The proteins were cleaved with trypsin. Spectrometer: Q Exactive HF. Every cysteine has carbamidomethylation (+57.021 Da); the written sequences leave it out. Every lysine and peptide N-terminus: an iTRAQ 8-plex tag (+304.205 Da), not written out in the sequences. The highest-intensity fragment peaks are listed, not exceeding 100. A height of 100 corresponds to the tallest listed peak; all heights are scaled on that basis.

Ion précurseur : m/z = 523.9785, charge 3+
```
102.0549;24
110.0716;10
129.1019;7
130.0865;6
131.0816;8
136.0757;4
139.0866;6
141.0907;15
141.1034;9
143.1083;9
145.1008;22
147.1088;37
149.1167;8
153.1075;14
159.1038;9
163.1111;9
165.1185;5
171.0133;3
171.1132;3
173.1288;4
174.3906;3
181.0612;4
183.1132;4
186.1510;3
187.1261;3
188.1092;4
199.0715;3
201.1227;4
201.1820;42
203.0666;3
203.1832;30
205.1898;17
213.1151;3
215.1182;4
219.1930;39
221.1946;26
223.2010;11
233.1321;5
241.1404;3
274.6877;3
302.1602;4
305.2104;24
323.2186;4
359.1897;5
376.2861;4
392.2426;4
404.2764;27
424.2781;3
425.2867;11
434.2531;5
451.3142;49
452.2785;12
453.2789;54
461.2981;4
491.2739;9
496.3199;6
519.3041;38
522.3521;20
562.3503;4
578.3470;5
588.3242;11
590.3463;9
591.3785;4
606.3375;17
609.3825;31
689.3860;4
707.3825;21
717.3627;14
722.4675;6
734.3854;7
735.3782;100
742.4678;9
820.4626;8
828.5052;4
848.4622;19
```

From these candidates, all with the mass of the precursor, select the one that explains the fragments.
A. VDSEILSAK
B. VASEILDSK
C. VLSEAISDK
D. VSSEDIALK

Candidate A. A count of matched b and y ions gives 9 for A, 3 for B, 2 for C and 4 for D.

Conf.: very strong, 99%
Ion assignments: b4 735.3782, y1 451.3142, b2 519.3041, y3 609.3825, b1 404.2764, E immonium 102.0549, intact tag 305.2104, a4 707.3825, y2 522.3521, b5 848.4622, b3 606.3375, b4-H2O 717.3627, b3-H2O 588.3242, a5 820.4626, y4 722.4675, a3 578.3470, a1 376.2861, y3-H2O 591.3785